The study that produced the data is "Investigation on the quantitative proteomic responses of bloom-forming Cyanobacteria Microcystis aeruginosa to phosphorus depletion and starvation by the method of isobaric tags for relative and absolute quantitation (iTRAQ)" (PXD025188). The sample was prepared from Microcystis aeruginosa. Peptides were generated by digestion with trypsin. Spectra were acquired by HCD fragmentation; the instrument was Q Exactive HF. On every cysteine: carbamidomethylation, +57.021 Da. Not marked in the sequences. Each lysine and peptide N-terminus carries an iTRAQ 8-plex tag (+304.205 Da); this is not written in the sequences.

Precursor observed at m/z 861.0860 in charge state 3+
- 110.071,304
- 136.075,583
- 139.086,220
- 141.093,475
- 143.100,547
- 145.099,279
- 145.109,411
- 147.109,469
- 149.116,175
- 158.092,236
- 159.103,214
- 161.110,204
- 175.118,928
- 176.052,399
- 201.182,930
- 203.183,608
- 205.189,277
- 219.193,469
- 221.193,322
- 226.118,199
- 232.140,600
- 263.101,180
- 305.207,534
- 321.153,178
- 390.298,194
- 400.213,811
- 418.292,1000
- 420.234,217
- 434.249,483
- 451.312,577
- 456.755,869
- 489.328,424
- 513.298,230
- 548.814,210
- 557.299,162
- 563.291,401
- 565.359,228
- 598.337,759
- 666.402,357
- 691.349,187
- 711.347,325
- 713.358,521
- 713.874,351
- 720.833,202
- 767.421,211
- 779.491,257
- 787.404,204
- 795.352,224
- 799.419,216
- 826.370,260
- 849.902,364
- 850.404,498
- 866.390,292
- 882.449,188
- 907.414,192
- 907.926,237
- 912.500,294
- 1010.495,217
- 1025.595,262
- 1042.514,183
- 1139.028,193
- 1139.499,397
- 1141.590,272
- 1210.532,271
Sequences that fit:
1) LAYDDGRDNDVTIDDLFYR via the M+1 peak (75%)
2) LAYDDGRDN(+0.98)DVTIDDLFYR (15%)
Measured neutral mass: 2580.236 Da (M+1 peak)
Fragment annotation under the best match:
  136.075 Imm-Y
  158.092 y1-NH3
  175.118 y1
  321.153 y2-NH3
  390.298 a1
  418.292 b1
  489.328 b2
  598.337 y4
  713.358 y5
  767.421 b4
  849.902 y14 2+
  850.404 y14 2+ M+1
  882.449 b5
  907.414 y15 2+
  1042.514 y8
  1141.590 y9